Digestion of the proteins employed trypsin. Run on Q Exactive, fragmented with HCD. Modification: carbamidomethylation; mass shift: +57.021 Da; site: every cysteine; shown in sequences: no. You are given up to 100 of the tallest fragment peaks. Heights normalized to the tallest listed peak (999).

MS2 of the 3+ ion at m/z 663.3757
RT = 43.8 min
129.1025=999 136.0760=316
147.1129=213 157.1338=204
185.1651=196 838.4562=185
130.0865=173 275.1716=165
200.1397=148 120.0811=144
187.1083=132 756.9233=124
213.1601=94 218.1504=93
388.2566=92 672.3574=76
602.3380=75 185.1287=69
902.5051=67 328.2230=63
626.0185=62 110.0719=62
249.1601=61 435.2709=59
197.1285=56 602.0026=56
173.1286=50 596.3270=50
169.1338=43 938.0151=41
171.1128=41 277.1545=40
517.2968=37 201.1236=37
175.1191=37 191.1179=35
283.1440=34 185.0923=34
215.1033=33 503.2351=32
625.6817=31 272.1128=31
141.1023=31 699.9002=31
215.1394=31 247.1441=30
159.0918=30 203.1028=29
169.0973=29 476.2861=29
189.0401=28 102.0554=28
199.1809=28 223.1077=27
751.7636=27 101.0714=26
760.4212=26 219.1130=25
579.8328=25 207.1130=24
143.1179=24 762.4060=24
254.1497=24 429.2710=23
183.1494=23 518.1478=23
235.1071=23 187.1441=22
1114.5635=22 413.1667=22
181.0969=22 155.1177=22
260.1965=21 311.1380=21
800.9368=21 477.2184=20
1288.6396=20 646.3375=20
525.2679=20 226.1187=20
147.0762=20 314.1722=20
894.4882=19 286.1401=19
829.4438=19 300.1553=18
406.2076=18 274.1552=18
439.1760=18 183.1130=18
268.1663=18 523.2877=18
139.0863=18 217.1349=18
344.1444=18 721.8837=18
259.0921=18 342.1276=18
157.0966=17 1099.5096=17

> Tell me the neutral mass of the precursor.
That works out to 1987.105 Da: (m/z − 1.00728) × 3.

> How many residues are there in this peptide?
17 amino acid residues.

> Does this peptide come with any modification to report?
No, none to report.

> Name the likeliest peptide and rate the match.
LAKYNQLLRIEEELGAK (high)

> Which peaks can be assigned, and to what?
imm(Q) (101.0714), imm(E) (102.0554), y1-H2O+ (129.1025), y1-NH3+ (130.0865), imm(Y) (136.0760), y1+ (147.1129), a2+ (157.1338), b2+ (185.1287), y2-H2O+ (200.1397), y2-NH3+ (201.1236), y2+ (218.1504), y3+ (275.1716), int ELG (300.1553), y4+ (388.2566), int KYN (406.2076), b4+ (476.2861), y5+ (517.2968), y15+++ (602.0026), y15+++ 13C (602.3380), y16+++ (625.6817), y16+++ 13C (626.0185), y6+ (646.3375), y12++ (699.9002), y13++ (756.9233), b13++ (800.9368), y14-H2O++ (829.4438), y14++ (838.4562), y15++ (902.5051), y16++ (938.0151)